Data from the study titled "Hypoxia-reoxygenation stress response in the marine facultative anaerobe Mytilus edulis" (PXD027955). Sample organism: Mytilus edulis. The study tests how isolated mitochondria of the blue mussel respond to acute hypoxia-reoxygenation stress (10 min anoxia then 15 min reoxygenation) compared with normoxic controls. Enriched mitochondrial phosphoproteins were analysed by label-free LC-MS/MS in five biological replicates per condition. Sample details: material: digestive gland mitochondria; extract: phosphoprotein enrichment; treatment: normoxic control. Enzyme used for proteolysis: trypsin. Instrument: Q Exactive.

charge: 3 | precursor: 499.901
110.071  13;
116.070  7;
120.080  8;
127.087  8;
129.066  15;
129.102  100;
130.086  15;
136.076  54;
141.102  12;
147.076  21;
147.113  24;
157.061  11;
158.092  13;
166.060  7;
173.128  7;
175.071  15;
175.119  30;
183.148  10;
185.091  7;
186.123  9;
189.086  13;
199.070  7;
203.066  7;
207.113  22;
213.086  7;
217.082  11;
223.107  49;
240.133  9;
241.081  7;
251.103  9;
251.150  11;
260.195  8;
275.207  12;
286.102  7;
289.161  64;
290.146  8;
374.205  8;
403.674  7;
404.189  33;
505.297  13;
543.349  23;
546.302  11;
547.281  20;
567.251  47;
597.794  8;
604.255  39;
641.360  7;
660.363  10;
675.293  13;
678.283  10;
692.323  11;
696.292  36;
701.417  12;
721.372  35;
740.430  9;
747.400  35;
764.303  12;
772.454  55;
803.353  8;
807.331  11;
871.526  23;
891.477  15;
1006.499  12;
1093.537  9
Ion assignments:
m/z 129.102: y1-H2O
m/z 130.086: y1-NH3
m/z 147.076: a2
m/z 147.113: y1
m/z 157.061: b2-H2O
m/z 175.071: b2
m/z 275.207: y2
m/z 286.102: b3-H2O
m/z 505.297: y4
m/z 597.794: y11²⁺
m/z 721.372: y6
m/z 891.477: y8
m/z 1006.499: y9
m/z 1093.537: y10
Suggested sequence: SSETSDGLSETEKK
Conf.: 99%
Modifications: none
Chemical formula: C59H100N16O29
Theoretical neutral mass: 1496.6842 Da
Intensity explained: 25%
Measured neutral mass: 1496.681 Da
Residues whose order the peaks leave open: G7-L8, S9-E10, T11-E12